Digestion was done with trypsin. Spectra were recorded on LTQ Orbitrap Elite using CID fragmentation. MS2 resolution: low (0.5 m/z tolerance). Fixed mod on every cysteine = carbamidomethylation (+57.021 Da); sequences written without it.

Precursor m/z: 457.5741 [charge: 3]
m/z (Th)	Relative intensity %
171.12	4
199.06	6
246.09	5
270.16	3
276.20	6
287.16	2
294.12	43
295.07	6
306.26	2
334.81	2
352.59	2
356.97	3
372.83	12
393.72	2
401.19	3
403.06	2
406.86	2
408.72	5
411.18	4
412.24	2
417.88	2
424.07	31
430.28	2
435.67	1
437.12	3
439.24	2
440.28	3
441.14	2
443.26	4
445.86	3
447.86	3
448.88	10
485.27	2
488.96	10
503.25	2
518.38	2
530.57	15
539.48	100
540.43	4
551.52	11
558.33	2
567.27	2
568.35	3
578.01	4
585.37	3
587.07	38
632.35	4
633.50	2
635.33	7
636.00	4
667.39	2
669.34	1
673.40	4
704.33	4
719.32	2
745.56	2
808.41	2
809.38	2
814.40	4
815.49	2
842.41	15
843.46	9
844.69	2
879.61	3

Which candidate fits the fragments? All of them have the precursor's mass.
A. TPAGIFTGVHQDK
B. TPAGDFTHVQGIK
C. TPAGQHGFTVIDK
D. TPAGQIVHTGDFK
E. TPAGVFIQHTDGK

Choose D, TPAGQIVHTGDFK. Matched b and y ions per candidate: 8 for A, 5 for B, 6 for C, 14 for D and 6 for E.

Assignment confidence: confident, 99%
Peak assignments: 171.12 -> a2; 199.06 -> b2; 270.16 -> b3; 294.12 -> y2; 424.07 -> y12+++; 437.12 -> b5-H2O; 530.57 -> b11-H2O++ or b11-NH3++; 539.48 -> b11++; 551.52 -> y10++; 567.27 -> y5; 568.35 -> b6; 587.07 -> y11++; 635.33 -> y12++; 704.33 -> y6